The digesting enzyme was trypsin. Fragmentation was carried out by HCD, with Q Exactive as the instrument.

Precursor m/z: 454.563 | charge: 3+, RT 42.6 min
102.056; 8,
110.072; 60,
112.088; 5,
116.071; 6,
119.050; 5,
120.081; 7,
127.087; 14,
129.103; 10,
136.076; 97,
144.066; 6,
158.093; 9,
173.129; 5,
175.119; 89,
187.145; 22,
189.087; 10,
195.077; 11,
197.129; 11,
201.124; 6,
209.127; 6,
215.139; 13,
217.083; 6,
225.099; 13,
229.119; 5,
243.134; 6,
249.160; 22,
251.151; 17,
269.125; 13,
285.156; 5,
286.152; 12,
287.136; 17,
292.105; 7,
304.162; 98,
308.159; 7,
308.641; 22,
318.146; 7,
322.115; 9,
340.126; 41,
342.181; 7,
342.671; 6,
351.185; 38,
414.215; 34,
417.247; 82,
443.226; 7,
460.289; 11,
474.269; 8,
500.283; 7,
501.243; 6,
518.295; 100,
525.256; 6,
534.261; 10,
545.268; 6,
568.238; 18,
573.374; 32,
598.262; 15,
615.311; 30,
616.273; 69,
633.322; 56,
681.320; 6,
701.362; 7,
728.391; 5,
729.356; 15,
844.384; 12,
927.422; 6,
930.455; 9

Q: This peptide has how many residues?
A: 11 residues long.

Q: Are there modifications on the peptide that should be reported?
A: No, none.

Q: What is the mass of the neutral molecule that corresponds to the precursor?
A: 1360.667 Da, the result of (m/z minus 1.00728) times 3.

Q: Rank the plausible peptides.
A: YLHSDIDTIER, 99%

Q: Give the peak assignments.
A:
  102.06 Imm-E
  110.07 Imm-H
  112.09 Imm-R-NH3
  136.08 Imm-Y
  158.09 y1-NH3
  175.12 y1
  187.15 int TI-CO
  189.09 int DT-CO
  197.13 int TI-H2O
  201.12 int DI-CO
  209.13 y3²⁺
  215.14 int TI
  217.08 int DT
  225.10 int HS
  229.12 int DI
  243.13 int IE
  249.16 a2
  251.15 int LH
  286.15 y2-H2O
  287.14 y2-NH3
  304.16 y2
  308.16 y5-H2O²⁺
  308.64 b5²⁺
  322.12 int HSD-H2O
  340.13 int HSD
  414.22 b3
  417.25 y3
  500.28 y4-H2O
  501.24 b4
  518.30 y4
  534.26 y9-H2O²⁺
  598.26 b5-H2O
  615.31 y5-H2O
  616.27 b5
  633.32 y5
  701.36 a6
  728.39 y6-H2O
  729.36 b6
  844.38 b7
  927.42 b8-H2O
  930.46 y8-H2O

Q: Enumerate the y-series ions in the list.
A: y1, y2, y3, y4 and y5.

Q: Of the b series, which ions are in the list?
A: b3, b4, b5, b6 and b7.

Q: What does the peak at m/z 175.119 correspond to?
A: m/z 175.119 is identified as y1, representing the last residue (R), charge 1+.

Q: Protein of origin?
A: UvrABC system protein B (uvrB, Q6LZA2), residues 472 to 482.